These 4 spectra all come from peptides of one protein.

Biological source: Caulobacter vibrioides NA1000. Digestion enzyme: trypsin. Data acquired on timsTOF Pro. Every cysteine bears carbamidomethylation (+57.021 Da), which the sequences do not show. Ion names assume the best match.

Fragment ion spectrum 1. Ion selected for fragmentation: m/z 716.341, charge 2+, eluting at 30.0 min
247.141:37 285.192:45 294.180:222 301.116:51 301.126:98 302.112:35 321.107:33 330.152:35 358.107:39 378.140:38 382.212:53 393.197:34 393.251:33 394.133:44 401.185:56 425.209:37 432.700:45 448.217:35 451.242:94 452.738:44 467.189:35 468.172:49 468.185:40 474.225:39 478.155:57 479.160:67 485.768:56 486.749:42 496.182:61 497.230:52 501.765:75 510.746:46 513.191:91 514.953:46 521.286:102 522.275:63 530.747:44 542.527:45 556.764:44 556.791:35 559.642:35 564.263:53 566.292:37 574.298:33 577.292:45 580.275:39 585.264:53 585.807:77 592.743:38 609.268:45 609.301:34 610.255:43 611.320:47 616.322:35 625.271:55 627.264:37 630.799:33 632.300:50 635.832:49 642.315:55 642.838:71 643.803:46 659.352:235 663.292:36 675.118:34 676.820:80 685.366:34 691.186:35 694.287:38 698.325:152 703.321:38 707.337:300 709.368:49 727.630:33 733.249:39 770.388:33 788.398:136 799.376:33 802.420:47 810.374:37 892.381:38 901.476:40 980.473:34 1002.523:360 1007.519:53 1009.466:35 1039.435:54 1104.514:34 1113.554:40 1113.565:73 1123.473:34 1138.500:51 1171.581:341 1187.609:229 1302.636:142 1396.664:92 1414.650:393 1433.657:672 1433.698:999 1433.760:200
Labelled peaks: 294.180 -> y2 +FK | 393.251 -> y3 +V | 659.352 -> y5 +HE | 788.398 -> y6 +E | 901.476 -> y7 +I | 451.242 -> y7²⁺ | 1002.523 -> y8 +T | 501.765 -> y8²⁺ | 1187.609 -> y10 +GQ | 1302.636 -> y11 +D | 1039.435 -> b9 | 1138.500 -> b10 +V | 642.315 -> y5-NH3 | 770.388 -> y6-H2O | 1113.554 -> y9-NH3 | 556.791 -> y9-H2O²⁺ | 513.191 -> b5-H2O | 627.264 -> b6-NH3 | 892.381 -> b8-H2O | 707.337 -> precursor-H2O²⁺ | 301.116 -> internal-DGQ
Sequences that fit:
1) EDGQTIEHEVFK, probability 0.99

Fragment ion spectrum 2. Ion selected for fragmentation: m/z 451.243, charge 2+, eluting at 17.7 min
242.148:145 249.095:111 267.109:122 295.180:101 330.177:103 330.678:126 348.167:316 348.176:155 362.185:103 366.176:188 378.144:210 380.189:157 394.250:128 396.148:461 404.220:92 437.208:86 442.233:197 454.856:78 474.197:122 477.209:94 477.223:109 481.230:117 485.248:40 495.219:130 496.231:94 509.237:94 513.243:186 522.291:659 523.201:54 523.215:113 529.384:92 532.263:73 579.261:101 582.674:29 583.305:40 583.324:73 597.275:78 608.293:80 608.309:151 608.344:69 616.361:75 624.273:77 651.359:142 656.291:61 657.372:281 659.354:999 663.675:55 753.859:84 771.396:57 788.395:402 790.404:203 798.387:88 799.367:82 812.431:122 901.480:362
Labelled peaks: 522.291 -> y4 | 659.354 -> y5 +H | 330.177 -> y5²⁺ | 788.395 -> y6 +E | 380.189 -> b3 +IEH | 509.237 -> b4 +E | 608.309 -> b5 +V | 362.185 -> b3-H2O | 442.233 -> precursor-H2O²⁺ | 901.480 -> precursor | 348.167 -> internal-HEV-H2O | 366.176 -> internal-HEV | 495.219 -> internal-EHEV | 513.243 -> internal-HEVF
Sequences that fit:
1) IEHEVFK, probability 0.95

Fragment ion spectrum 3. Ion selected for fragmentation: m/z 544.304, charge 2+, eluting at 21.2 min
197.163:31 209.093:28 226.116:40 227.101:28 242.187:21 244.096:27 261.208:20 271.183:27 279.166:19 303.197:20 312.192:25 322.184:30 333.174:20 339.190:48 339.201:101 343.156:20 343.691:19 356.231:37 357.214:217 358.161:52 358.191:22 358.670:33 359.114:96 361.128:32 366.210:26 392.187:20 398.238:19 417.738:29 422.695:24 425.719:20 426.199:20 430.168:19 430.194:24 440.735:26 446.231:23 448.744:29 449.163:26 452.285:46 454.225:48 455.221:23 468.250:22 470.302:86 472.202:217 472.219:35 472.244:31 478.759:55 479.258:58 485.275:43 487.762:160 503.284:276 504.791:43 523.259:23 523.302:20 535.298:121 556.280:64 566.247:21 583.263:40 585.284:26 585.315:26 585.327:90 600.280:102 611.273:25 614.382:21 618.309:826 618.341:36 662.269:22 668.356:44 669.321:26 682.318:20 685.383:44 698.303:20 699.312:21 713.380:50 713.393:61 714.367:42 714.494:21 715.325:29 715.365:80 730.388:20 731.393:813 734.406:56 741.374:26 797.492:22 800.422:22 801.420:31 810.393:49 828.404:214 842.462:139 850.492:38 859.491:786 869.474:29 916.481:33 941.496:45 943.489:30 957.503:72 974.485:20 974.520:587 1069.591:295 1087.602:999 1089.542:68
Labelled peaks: 503.284 -> y4 | 618.309 -> y5 +D | 731.393 -> y6 +I | 859.491 -> y7 +K | 974.520 -> y8 +D | 487.762 -> y8²⁺ | 357.214 -> b3 +LDK | 470.302 -> b4 +I | 585.327 -> b5 +D | 714.367 -> b6 +E | 828.404 -> b7 +N | 941.496 -> b8 +L | 242.187 -> y2-H2O | 356.231 -> y3-H2O | 485.275 -> y4-H2O | 713.380 -> y6-H2O | 842.462 -> y7-NH3 | 957.503 -> y8-NH3 | 478.759 -> y8-H2O²⁺ | 339.201 -> b3-H2O | 452.285 -> b4-H2O | 810.393 -> b7-H2O | 800.422 -> a7 | 535.298 -> precursor-H2O²⁺ | 1087.602 -> precursor | 358.161 -> internal-IDE | 472.202 -> internal-IDEN | 472.244 -> internal-DKID | 479.258 -> y8-H2O²⁺ 13C
Sequences that fit:
1) LDKIDENLK, probability 0.99

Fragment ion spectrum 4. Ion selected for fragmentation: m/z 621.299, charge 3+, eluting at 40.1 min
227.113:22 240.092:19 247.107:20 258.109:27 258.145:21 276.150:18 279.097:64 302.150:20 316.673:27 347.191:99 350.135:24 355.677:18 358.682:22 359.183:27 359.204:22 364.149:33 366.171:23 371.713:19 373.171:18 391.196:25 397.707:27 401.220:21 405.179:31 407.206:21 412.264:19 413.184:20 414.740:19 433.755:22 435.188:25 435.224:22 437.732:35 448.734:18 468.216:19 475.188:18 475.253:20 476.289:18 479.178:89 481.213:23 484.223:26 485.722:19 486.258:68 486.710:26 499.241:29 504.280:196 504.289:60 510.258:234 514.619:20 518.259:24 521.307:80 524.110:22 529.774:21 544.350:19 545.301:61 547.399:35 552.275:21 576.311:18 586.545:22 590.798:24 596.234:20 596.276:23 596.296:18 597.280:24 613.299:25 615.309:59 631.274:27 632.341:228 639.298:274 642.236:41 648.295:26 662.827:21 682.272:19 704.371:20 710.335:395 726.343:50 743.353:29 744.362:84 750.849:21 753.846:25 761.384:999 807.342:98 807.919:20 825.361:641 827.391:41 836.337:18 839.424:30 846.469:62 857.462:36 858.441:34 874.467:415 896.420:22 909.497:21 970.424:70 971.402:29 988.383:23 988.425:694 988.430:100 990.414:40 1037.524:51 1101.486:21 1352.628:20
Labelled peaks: 347.191 -> y3 +AEK | 510.258 -> y4 +Y | 639.298 -> y5 +E | 710.335 -> y6 +A | 825.361 -> y7 +D | 413.184 -> y7²⁺ | 988.425 -> y8 +Y | 504.280 -> b4 | 632.341 -> b5 +Q | 316.673 -> b5²⁺ | 761.384 -> b6 +E | 874.467 -> b7 +I | 437.732 -> b7²⁺ | 1037.524 -> b8 +Y | 1352.628 -> b11 +DAE | 258.145 -> y2-H2O | 807.342 -> y7-H2O | 970.424 -> y8-H2O | 971.402 -> y8-NH3 | 615.309 -> b5-NH3 | 744.362 -> b6-NH3 | 476.289 -> a4 | 846.469 -> a7 | 258.109 -> internal-QE | 279.097 -> internal-YD | 350.135 -> internal-YDA | 364.149 -> internal-AEY | 405.179 -> internal-FQE | 435.188 -> internal-AEYA | 479.178 -> internal-YDAE | 518.259 -> internal-IFQE
Sequences that fit:
1) KDIFQEIYDAEYAEK, probability 0.99

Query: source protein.
Isocitrate dehydrogenase [NADP] (CCNA_02607, A0A0H3C9I5).

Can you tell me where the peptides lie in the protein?
EDGQTIEHEVFK (159-170), IEHEVFK (164-170), KDIFQEIYDAEYAEK (222-236), LDKIDENLK (391-399).

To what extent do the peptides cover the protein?
36 of its 403 residues (9%).